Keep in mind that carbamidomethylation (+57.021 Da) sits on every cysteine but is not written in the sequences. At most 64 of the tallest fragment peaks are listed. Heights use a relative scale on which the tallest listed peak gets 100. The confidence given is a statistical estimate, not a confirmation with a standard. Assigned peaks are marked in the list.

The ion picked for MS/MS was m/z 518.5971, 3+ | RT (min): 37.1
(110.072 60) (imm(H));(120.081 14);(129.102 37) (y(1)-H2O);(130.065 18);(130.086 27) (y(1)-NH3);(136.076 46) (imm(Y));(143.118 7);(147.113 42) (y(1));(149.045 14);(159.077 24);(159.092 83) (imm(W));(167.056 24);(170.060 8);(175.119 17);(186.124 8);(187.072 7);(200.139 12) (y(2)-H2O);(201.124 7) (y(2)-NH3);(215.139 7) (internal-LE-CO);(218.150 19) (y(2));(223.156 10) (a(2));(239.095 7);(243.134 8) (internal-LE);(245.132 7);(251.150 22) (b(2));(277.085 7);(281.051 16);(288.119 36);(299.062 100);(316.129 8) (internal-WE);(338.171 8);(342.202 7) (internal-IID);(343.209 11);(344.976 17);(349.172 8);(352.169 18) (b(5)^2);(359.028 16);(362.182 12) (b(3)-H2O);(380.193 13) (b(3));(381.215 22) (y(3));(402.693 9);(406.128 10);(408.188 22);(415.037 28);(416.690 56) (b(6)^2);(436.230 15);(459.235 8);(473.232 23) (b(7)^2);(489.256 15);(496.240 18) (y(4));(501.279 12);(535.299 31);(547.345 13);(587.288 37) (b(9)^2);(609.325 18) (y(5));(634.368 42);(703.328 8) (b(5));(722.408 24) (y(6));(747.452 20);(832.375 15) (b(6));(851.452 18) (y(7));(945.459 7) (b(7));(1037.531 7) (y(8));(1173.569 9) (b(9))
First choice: HLEHWEIIDYAK
P(correct): 99%
Molecular formula: C73H104N18O20; Monoisotopic mass: 1552.7674 Da; Precursor error: +1.3 ppm; Matched intensity: 54%; Bonds covered: 10 of 11; Observed mass: 1552.769 Da

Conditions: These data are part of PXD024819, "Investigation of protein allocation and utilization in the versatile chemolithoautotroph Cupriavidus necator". Organism: Cupriavidus necator H16. Sample conditions: strain: H16 (DSM 428); genome: GCA_000009285.2; material: whole cells; setting: chemostat steady state; medium: minimal medium, ammonium limitation (fructose carbon source); dilution rate: 0.20 per hour. The protease here was trypsin. Measured on Q Exactive HF (HCD).